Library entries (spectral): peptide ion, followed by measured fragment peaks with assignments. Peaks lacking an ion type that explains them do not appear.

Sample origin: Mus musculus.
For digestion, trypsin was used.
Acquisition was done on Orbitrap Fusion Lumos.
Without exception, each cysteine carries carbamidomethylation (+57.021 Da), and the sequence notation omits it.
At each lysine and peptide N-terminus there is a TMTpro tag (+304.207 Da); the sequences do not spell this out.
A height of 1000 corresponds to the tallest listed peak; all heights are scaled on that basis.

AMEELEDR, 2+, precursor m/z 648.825
112.087   64 "immonium R-NH3" / 158.092   150 "y1-NH3" / 175.119   1000 "y1" / 273.119   119 "y2-NH3" / 290.146   474 "y2" / 305.214   285 "intact tag"
348.257   95 "a1" / 376.252   178 "b1" / 390.133   185 "MEE internal" / 402.162   49 "y3-NH3" / 419.189   46 "y3" / 507.292   109 "b2"
515.247   48 "y4-NH3" / 532.273   256 "y4" / 636.335   220 "b3" / 661.315   186 "y5" / 737.383   61 "a4" / 765.377   315 "b4"
790.357   46 "y6" / 878.460   65 "b5" / 921.398   65 "y7"
Probability correct: 99%

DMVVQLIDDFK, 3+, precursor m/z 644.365
120.081   172 "immonium F" / 201.123   44 "ID-CO internal" / 214.155   29 "QL-CO internal" / 228.134   116 "VQ internal" / 229.118   75 "ID internal" / 242.150   35 "QL internal"
305.214   93 "intact tag" / 451.320   404 "y1" / 551.282   324 "b2" / 598.388   234 "y2" / 622.355   93 "a3" / 650.350   1000 "b3"
713.415   158 "y3" / 721.424   29 "a4" / 749.419   586 "b4" / 810.431   32 "y4-H2O" / 828.442   348 "y4" / 849.481   50 "a5"
877.477   513 "b5" / 941.526   87 "y5" / 990.561   118 "b6" / 1054.609   37 "y6"
Probability correct: 99%